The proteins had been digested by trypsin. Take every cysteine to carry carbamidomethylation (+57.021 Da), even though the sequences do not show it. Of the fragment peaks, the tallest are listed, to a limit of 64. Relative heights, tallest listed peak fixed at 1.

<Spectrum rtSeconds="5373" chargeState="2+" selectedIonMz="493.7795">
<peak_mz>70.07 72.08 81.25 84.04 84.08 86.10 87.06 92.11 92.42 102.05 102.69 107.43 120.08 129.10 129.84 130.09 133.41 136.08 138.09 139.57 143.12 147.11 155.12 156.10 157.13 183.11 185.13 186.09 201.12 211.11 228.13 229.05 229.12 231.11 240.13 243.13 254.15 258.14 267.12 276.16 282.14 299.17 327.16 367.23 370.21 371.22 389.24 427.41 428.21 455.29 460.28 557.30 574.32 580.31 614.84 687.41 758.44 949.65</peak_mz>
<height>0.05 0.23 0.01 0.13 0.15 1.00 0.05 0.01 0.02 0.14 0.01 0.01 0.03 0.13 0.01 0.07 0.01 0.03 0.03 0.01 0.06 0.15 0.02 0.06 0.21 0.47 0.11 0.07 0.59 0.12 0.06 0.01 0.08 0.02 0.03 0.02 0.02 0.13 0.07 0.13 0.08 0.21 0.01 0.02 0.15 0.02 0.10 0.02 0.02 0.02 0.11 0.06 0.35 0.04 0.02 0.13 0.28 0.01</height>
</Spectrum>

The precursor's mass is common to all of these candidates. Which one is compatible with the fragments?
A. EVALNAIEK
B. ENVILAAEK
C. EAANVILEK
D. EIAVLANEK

Answer: A
Series b and y, matched ions: 8 for A, 2 for B, 3 for C and 4 for D.

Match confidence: confident, 99%
Peaks accounted for:
72.08	imm. V
84.04	imm. E-H2O
84.08	imm. K-NH3
86.10	imm. L/I
87.06	imm. N
102.05	a1
129.10	y1-H2O
130.09	y1-NH3
147.11	y1
157.13	int(AL-CO)
185.13	int(AL)
186.09	int(NA)
201.12	a2
211.11	b2-H2O
228.13	int(LN)
229.12	b2
243.13	int(IE)
258.14	y2-H2O
276.16	y2
282.14	b3-H2O
299.17	int(ALN)
370.21	int(ALNA)
371.22	y7-NH3(2+)
389.24	y3
428.21	int(NAIE)
460.28	y4
557.30	y5-NH3
574.32	y5
580.31	b6-H2O
687.41	y6
758.44	y7